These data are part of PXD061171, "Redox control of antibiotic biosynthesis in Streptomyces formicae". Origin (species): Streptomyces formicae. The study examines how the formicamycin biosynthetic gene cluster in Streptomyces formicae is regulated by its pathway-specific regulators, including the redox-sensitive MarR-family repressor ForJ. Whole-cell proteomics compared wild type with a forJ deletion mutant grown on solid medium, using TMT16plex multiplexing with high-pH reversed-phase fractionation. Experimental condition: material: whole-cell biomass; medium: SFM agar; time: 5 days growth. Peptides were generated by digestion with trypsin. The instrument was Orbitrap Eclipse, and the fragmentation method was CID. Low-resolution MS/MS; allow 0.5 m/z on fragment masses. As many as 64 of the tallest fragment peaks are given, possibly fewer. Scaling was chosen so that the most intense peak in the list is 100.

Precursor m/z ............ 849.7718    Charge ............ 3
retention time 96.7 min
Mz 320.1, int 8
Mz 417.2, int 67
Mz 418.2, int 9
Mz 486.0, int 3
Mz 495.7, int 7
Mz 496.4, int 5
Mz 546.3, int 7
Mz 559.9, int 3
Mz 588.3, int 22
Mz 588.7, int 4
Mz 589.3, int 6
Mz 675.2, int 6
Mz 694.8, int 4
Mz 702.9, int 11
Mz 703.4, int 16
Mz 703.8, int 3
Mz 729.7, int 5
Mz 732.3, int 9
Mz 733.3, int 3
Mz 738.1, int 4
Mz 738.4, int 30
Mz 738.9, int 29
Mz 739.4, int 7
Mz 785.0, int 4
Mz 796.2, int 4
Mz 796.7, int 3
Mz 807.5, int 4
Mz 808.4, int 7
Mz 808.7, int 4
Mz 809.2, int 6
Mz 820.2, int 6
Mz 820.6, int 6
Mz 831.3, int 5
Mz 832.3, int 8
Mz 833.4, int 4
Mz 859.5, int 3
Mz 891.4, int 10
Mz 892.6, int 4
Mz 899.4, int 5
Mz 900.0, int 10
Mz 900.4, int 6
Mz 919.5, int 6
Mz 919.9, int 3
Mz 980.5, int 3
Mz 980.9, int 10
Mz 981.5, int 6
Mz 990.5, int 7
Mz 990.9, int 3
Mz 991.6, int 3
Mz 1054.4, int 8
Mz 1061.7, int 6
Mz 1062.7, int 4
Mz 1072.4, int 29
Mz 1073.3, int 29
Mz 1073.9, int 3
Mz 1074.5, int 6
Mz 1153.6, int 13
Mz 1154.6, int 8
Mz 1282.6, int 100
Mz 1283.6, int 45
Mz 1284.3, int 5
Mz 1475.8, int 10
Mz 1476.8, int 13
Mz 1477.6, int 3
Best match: [TMTpro]-GILFAIAAGNDGAPGSVGSPGSADAA (fairly high, 90%)
Mods: a TMTpro tag on the N-terminus
Formula: C104[13C]7H176N28[15N]2O38
Monoisotopic mass: 2546.2937 Da
Bonds covered: 10 of 25
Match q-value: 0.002
Cleavage: one end was not made by the enzyme
Residues whose order the peaks leave open: G1-L3, F4-I6, G9-G12, P14-S16, P20-A26
What each peak is: y8 at 675.2 | y9 at 732.3 | y10 at 831.3 | y13 at 1072.4 | b3 at 588.3 | b6 at 919.5 | b7 at 990.5 | b8 at 1061.7 | b12++ at 703.4 | b13 at 1475.8 | b13++ at 738.4 | b19++ at 980.9 | b17-H2O++ at 899.4 | y9 isotope at 733.3 | b8 isotope at 1062.7